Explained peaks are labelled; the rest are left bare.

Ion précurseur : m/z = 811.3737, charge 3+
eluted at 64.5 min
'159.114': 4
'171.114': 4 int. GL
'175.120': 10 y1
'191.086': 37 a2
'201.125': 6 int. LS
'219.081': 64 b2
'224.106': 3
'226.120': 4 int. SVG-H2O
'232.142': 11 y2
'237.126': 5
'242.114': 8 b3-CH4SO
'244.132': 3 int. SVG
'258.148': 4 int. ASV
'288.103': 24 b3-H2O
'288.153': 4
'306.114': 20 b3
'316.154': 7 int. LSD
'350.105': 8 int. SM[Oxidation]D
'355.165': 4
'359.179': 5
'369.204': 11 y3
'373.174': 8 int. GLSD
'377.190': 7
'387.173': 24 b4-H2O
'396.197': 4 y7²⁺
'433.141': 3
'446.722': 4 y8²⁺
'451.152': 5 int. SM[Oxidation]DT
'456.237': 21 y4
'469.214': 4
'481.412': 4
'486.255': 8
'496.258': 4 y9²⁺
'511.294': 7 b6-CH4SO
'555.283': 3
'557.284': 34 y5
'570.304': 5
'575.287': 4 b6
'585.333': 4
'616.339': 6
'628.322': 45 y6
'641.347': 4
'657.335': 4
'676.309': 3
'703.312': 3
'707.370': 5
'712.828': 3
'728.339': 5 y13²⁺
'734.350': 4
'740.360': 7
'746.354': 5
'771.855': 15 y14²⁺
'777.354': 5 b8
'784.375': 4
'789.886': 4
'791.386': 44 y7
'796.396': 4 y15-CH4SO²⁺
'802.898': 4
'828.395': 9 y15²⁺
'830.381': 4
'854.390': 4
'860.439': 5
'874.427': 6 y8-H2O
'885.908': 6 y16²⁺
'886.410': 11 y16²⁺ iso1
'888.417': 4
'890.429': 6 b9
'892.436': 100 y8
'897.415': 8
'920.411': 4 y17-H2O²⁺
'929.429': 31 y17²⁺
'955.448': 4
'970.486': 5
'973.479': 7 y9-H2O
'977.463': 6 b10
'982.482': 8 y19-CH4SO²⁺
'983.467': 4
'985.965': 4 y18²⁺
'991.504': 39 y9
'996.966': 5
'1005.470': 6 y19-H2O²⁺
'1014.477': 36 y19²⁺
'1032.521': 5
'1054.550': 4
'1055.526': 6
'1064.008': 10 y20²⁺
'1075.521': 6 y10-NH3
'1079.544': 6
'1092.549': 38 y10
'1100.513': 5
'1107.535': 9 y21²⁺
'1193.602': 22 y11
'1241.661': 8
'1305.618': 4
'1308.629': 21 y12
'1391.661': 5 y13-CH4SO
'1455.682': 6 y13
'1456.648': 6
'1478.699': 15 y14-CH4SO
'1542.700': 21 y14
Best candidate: M[Oxidation]ASVGLSDISM[Oxidation]DTTVTYATSHGR
Estimated confidence: 0.99
Mods: oxidation on M1 and oxidation on M11
Formula: C99H162N28O39S2
Calculated monoisotopic mass: 2431.0995 Da
Bonds covered: 21 of 22
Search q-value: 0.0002
Neutral mass: 2431.099 Da

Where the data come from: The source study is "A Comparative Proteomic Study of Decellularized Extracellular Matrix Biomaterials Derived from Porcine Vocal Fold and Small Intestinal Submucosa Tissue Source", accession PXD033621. Derived from Sus scrofa. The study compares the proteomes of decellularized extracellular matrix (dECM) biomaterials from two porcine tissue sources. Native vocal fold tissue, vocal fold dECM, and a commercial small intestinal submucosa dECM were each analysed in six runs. Sample conditions: material: small intestinal submucosa; treatment: decellularized (commercial). Protease: trypsin. The peptides were measured on Orbitrap Fusion.